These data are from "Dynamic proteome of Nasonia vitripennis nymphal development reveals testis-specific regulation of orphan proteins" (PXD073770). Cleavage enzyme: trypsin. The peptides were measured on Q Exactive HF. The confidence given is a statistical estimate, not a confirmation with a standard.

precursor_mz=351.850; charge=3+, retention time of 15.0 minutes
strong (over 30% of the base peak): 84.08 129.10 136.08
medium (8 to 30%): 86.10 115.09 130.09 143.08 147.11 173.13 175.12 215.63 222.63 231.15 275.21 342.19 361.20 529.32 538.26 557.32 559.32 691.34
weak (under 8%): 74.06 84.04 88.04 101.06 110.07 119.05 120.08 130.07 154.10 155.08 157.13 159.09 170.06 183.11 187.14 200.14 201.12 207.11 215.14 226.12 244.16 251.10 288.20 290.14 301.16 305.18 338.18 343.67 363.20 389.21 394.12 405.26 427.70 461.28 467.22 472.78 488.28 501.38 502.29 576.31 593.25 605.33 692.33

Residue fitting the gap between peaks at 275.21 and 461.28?
Gap: 186.07 | Match: tryptophan (W) | Residue mass: 186.08

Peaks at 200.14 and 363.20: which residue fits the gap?
gap=163.06; residue=tyrosine (Y); residue mass=163.06

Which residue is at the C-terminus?
K, lysine.

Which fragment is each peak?
y1++	74.06
immonium K-NH3	84.08
immonium D	88.04
y1-H2O	129.10
y1-NH3	130.09
immonium Y	136.08
y1	147.11
immonium W	159.09
b2-NH3	183.11
b2	200.14
y3-NH3++	222.63
y3++	231.15
y2	275.21
b3	363.20
int. YDD	394.12
y6++	427.70
y3	461.28
y4	576.31
b5	593.25
y5	691.34

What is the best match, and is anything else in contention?
AKYDDWKK
Probability correct: 99%

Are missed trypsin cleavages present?
2 found, after K2 and K7.

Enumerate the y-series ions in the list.
y1, y2, y3, y4, y5 and y6.